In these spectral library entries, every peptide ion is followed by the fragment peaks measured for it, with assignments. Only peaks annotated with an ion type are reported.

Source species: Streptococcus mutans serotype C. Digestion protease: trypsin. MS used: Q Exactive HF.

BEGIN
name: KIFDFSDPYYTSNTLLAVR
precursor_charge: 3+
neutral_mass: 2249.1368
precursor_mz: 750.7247
mass/charge         relative abundance  ion
171.113             7                   AV internal
175.118             45                  y1
187.143             12                  TL-CO internal
215.139             17                  TL internal
216.097             6                   NT internal
233.128             31                  PY-CO internal
261.123             16                  PY internal
263.102             7                   FD internal
274.187             13                  y2
345.223             36                  y3
424.188             12                  PYY internal
458.311             46                  y4
504.280             16                  b4
571.392             52                  y5
651.349             11                  b5
768.470             6                   y7-H2O
786.478             62                  y7
835.397             15                  b7-H2O
853.409             92                  b7
873.514             79                  y8
956.543             17                  y9-H2O
957.536             26                  y9-NH3
974.560             100                 y9
1113.523            60                  b9
1120.601            23                  y10-NH3
1137.629            45                  y10
END
Probability correct: 0.90

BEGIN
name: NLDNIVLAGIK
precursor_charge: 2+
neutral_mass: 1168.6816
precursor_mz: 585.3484
mass/charge         relative abundance  ion
84.081              6                   imm. K-NH3
86.097              98                  imm. L/I
87.056              6                   a1
88.040              28                  imm. D
129.102             9                   y1-H2O
130.086             5                   y1-NH3
147.112             6                   y1
200.139             100                 a2
228.134             31                  b2
230.078             5                   DN internal
317.219             8                   y3
326.134             6                   b3-NH3
343.160             24                  b3
388.254             20                  y4
501.340             35                  y5
600.409             48                  y6
827.533             25                  y8
942.555             43                  y9
END
Probability correct: 0.99